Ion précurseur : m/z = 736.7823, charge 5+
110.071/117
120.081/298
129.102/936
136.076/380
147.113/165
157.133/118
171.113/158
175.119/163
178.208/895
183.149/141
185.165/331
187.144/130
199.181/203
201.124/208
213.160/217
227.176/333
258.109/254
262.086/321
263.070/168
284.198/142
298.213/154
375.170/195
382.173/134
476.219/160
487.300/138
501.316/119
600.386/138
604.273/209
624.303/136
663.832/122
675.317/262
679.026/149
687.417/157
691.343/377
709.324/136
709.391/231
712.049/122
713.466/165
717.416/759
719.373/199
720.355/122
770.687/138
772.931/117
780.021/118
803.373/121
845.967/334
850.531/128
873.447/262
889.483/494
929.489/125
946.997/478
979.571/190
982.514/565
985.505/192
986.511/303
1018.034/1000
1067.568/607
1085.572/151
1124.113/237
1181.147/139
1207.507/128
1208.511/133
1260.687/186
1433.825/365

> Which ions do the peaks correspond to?
175.119 y1, 487.300 y4, 600.386 y5, 713.466 y6, 850.531 y7, 979.571 y8, 1433.825 y12, 717.416 y12++, 845.967 y15++, 889.483 y16++, 946.997 y17++, 982.514 y18++, 1018.034 y19++, 679.026 y19+++, 1067.568 y20++, 712.049 y20+++, 1124.113 y21++, 262.086 b2, 375.170 b3, 476.219 b4, 604.273 b6, 675.317 b7, 803.373 b8, 1207.507 b12, 772.931 y13-H2O++, 171.113 VA internal, 185.165 LV-CO internal, 199.181 IL-CO internal, 213.160 LV internal, 227.176 IL internal, 258.109 DAA internal, 263.070 M(+15.99)D internal, 284.198 LVA internal, 298.213 AIL internal, 110.071 imm H, 1208.511 b12 isotope

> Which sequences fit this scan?
NM(+15.99)ITGAAQM(+15.99)DAAILLVAADSGAEPQTKEHLLLAQR (confident, 99%)

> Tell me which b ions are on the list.
b2, b3, b4, b6, b7, b8 and b12.

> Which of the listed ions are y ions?
y1, y4, y5, y6, y7, y8, y12, y15, y16, y17, y18, y19, y20 and y21.